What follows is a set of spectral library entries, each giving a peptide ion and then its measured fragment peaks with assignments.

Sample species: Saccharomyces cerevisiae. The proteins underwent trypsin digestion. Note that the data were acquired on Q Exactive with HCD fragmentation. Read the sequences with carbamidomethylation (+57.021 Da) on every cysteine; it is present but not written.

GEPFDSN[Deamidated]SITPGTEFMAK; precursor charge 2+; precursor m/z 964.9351
147.113	5	y1
217.134	26	internal PF-28
218.150	7	y2
245.129	14	internal PF
279.134	6	?
284.124	8	b3
286.105	4	?
304.114	6	?
349.189	5	y3
360.156	53	internal PFD
447.188	15	internal PFDS
496.264	12	y4
544.206	7	?
546.221	6	b5
562.214	23	internal PFDSN[Deamidated]
631.237	6	?
633.253	7	b6
649.249	8	internal PFDSN[Deamidated]S
663.281	4	internal PGTEFM
734.319	7	?
744.324	6	?
762.331	6	?
783.371	7	y7
845.371	9	?
862.413	4	y8-18
862.902	13	y16-18^2
863.391	26	y8-17
871.410	4	?
871.903	66	y16^2
880.424	100	y8
981.473	46	y9
1049.443	6	b10
1094.552	18	y10
1095.577	8	?
1181.589	26	y11
1183.611	5	?
1296.616	26	y12
1383.645	25	y13
1498.681	23	y14
1645.748	6	y15
Confidence: confident, 99%